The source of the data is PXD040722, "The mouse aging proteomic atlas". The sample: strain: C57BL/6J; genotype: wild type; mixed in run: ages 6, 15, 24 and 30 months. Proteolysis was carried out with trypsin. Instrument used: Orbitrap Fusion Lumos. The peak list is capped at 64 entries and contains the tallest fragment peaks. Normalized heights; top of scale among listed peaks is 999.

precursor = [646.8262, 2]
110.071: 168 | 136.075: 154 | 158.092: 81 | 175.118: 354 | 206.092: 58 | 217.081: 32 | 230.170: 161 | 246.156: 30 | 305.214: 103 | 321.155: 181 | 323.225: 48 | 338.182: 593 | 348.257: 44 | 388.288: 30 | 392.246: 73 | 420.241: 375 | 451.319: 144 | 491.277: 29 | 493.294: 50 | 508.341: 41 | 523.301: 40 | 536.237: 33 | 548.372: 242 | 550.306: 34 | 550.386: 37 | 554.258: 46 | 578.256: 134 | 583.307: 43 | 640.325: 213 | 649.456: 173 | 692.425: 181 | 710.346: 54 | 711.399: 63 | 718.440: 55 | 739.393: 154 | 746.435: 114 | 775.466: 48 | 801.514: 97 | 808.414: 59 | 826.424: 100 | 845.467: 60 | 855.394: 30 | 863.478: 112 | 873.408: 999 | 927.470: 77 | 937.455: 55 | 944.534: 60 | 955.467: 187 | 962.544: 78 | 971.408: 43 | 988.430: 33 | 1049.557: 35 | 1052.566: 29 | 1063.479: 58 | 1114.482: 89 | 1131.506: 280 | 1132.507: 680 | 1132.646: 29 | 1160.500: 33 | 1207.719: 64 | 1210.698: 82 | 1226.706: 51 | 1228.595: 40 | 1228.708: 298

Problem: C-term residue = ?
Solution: Arginine, i.e. R.

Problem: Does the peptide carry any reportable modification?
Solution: Yes. On the peptide: a TMTpro tag on the N-terminus.

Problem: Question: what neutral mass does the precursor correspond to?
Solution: That works out to 1291.638 Da: (m/z − 1.00728) × 2.

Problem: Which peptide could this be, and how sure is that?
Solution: (tmtpro)-DYGVSEYR 99%

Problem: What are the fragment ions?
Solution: [(175.118, "y1 +R"), (338.182, "y2 +Y"), (554.258, "y4 +SE"), (710.346, "y6 +GV"), (873.408, "y7 +Y"), (420.241, "b1 +(tmtpro)-D"), (583.307, "b2 +Y"), (640.325, "b3 +G"), (739.393, "b4 +V"), (826.424, "b5 +S"), (955.467, "b6 +E"), (158.092, "y1-NH3"), (321.155, "y2-NH3"), (855.394, "y7-H2O"), (808.414, "b5-H2O"), (937.455, "b6-H2O"), (392.246, "a1"), (711.399, "a4"), (927.470, "a6"), (217.081, "int SE"), (136.075, "imm Y"), (305.214, "intact tag")]

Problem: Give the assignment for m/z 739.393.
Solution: The m/z 739.393 peak is b4, meaning the first 4 residues (DYGV), charge 1+.

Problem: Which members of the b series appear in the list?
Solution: b1, b2, b3, b4, b5 and b6.

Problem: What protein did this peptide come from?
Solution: Solute carrier family 15 member 2 (Slc15a2, Q9ES07), residues 542 to 549.